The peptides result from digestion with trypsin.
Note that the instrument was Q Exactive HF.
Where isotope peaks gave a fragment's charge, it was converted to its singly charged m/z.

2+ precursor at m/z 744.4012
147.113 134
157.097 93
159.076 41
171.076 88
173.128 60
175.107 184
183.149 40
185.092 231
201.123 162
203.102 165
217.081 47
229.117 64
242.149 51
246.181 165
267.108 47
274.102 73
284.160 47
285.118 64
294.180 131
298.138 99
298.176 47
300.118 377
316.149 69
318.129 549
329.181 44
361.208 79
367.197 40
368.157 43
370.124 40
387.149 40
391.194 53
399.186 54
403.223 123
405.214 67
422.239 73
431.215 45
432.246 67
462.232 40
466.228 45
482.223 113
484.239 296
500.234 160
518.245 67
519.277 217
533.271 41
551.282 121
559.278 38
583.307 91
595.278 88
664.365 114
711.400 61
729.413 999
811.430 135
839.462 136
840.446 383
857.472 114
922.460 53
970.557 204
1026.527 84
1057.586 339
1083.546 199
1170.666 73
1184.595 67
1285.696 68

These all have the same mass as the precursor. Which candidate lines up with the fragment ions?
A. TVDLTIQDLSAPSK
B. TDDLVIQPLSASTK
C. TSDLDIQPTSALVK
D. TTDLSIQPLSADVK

Option: D; peptide: TTDLSIQPLSADVK. Count the b and y ions that match: 3 for A, 2 for B, 2 for C and 15 for D.

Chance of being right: 0.99
Annotated peaks:
147.113 → y1
159.076 → SA internal
173.128 → LS-CO internal
175.107 → a2
185.092 → b2-H2O
201.123 → LS internal
203.102 → b2
217.081 → TD internal
229.117 → DL internal
242.149 → IQ internal
246.181 → y2
274.102 → SAD internal
298.138 → DLS-H2O internal
298.176 → PLS internal
300.118 → b3-H2O
316.149 → DLS internal
318.129 → b3
329.181 → SIQ internal
361.208 → y3
431.215 → b4
432.246 → y4
484.239 → PLSAD internal
500.234 → b5-H2O
518.245 → b5
519.277 → y5
583.307 → PLSADV internal
711.400 → y7-H2O
729.413 → y7
839.462 → y8-H2O
840.446 → y8-NH3
857.472 → y8
970.557 → y9
1057.586 → y10
1170.666 → y11
1285.696 → y12